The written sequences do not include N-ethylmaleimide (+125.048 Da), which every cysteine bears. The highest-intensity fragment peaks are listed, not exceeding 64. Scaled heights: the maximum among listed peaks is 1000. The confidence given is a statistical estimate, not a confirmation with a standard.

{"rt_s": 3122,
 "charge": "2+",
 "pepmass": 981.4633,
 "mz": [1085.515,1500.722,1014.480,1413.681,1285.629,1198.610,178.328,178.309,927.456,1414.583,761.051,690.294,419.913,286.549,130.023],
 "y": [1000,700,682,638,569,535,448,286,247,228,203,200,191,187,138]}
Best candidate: ATSAMSGASLASSTSSATAFR
Assignment confidence: 90%
Other candidates: none in contention
Molecular formula: C79H132N24O32S | Calculated mass: 1960.9160 Da | Backbone bonds with an ion: 7 of 20 | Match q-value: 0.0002 | Source protein: Uncharacterized protein (FGENESH: predicted gene_7.368, A0A0K3CHK7) | Precursor neutral mass: 1960.912 Da | Residues whose order the peaks leave open: A1-M5, G7-A8, S13-R21
Peak assignments: y9 927.456, y10 1014.480, y11 1085.515, y12 1198.610, y13 1285.629, y15 1413.681, y16 1500.722

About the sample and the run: The study covers Yarrowia lipolytica and Rhodotorula toruloides. Recorded for this sample: strain: IFO0880; material: cells; method: label-free data-dependent acquisition, Orbitrap Fusion Lumos. Cleavage enzyme: trypsin. Ion dissociation was performed by HCD.